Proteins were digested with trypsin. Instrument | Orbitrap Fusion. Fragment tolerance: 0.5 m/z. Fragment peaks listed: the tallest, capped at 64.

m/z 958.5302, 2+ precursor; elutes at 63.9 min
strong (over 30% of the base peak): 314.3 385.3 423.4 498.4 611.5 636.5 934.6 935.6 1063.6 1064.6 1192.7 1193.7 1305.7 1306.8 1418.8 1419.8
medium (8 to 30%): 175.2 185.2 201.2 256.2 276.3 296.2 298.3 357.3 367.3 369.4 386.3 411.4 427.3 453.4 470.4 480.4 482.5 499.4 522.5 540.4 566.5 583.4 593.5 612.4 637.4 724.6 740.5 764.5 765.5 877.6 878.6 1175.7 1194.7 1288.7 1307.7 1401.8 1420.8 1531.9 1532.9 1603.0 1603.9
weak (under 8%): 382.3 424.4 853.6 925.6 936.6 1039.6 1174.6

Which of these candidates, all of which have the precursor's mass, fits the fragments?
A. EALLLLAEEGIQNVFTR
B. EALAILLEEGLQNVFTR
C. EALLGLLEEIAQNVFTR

Option B. Matched b and y ion counts: 18 for A, 22 for B and 10 for C.

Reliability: 99%
Peaks accounted for: 1192.7 -> y10, 1305.7 -> y11, 1306.8 -> y11 M+1, 1418.8 -> y12, 934.6 -> y8, 1193.7 -> y10 M+1, 385.3 -> b4, 498.4 -> b5, 1063.6 -> y9, 935.6 -> y8 M+1, 314.3 -> b3, 1064.6 -> y9 M+1, 611.5 -> b6, 423.4 -> y3, 636.5 -> y5, 764.5 -> y6, 367.3 -> b4-H2O, 1531.9 -> y13, 296.2 -> b3-H2O, 201.2 -> b2, 877.6 -> y7, 480.4 -> b5-H2O, 499.4 -> b5 M+1, 470.4 -> a5, 522.5 -> y4, 612.4 -> b6 M+1, 386.3 -> b4 M+1, 276.3 -> y2, 765.5 -> y6 M+1, 724.6 -> b7, 878.6 -> y7 M+1, 637.4 -> y5 M+1, 583.4 -> a6, 175.2 -> y1, 593.5 -> b6-H2O, 1175.7 -> y10-NH3, 1603.9 -> y14 M+1, 1401.8 -> y12-NH3, 357.3 -> a4, 1603.0 -> y14, 1288.7 -> y11-NH3, 853.6 -> b8, 1174.6 -> y10-H2O, 1039.6 -> b10, 424.4 -> y3 M+1